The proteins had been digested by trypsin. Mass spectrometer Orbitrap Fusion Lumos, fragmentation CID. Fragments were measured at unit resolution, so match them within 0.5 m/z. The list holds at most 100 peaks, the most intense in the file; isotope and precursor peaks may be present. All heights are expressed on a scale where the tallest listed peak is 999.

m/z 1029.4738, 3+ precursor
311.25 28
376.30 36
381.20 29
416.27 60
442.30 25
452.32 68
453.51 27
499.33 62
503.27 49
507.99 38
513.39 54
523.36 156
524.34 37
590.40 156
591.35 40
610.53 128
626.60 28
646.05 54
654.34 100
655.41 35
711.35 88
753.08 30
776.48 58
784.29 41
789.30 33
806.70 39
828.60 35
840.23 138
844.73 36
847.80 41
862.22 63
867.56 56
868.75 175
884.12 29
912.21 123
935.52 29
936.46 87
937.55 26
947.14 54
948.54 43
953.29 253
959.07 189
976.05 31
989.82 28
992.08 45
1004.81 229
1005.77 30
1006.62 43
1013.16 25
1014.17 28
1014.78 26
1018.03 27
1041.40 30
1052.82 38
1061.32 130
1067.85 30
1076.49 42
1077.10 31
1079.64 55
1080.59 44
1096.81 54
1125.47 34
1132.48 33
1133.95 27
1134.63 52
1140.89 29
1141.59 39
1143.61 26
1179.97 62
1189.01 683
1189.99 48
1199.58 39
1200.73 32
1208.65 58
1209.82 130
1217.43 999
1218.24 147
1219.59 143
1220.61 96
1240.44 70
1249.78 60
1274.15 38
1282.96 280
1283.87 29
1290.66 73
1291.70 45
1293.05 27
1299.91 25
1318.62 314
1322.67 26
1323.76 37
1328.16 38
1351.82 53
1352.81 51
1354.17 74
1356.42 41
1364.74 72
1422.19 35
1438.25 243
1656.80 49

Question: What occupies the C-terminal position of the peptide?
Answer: Arginine [R].

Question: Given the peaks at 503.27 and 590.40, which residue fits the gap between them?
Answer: Taking the difference yields 87.13, in agreement with serine (S), residue mass 87.03.

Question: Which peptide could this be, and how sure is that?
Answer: {"[Acetyl]-AVPAAAMGPSALGQSGPGSM[Oxidation]APWC[Carbamidomethyl]SVSSGPSR": "near certain, 99%"}

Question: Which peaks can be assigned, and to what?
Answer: b4 at 381.20, y4 at 416.27, b5 at 452.32, b5 isotope at 453.51, y5 at 503.27, b6 at 523.36, b6 isotope at 524.34, y6 at 590.40, y6 isotope at 591.35, y11²⁺ at 610.53, b7 at 654.34, b7 isotope at 655.41, b8 at 711.35, y8 at 776.48, y16²⁺ at 840.23, y17²⁺ at 868.75, y18²⁺ at 912.21, y9 at 936.46, y9 isotope at 937.55, b11-H2O at 948.54, y19²⁺ at 976.05, y20²⁺ at 1004.81, y21²⁺ at 1061.32, b12 at 1079.64, b12 isotope at 1080.59, y24²⁺ at 1189.01, b25²⁺ at 1199.58, y25²⁺ at 1217.43, y11 at 1219.59, y11 isotope at 1220.61, y26²⁺ at 1282.96, y12 at 1290.66, y12 isotope at 1291.70, b15 at 1351.82, b15 isotope at 1352.81, b29²⁺ at 1364.74

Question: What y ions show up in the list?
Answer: y4, y5, y6, y8, y9, y11, y12, y16, y17, y18, y19, y20, y21, y24, y25 and y26.